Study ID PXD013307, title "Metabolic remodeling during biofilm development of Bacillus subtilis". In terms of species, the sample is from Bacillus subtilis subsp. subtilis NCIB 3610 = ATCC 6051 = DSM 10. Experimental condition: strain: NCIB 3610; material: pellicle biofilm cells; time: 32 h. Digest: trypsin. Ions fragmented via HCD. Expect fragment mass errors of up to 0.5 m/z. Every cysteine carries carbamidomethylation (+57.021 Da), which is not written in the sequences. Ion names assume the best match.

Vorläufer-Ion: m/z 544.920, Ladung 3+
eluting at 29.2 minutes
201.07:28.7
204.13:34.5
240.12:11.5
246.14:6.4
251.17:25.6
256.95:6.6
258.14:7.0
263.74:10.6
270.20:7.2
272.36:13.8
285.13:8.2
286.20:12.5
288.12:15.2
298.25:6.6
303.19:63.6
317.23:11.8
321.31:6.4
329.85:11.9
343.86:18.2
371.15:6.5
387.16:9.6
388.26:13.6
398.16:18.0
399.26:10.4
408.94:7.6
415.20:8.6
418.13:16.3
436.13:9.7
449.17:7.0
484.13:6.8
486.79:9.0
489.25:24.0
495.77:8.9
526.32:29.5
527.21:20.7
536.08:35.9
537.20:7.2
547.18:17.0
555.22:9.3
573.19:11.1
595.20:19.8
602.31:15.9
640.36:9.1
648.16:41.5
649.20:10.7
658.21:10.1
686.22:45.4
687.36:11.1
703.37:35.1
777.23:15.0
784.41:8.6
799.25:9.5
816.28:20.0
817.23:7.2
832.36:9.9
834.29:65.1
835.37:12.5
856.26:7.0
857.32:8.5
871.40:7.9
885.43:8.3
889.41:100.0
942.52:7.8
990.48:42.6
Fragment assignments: y2 = 303.19, y3 = 418.13, y4 = 547.18, y5 = 648.16, y6 = 777.23, y7 = 834.29, b2 = 251.17, b3 = 398.16, b4 = 526.32, b4²⁺ = 263.74, b5 = 686.22, b5²⁺ = 343.86, b6 = 799.25, b7 = 856.26, y2-H2O = 285.13, y7-H2O = 816.28, b8-H2O²⁺ = 484.13, a5 = 658.21, y5 M+1 = 649.20, b5 M+1 = 687.36, y7 M+1 = 835.37
Peptide: IHFQCIGETEDQR, 99%
Modified residues: only the fixed ones
Chemical formula: C68H105N21O24S
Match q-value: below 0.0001
Protein's organism: Bacillus subtilis
Neutral mass: 1631.738 Da
Residues the ladder does not order: I1-H2, Q12-R13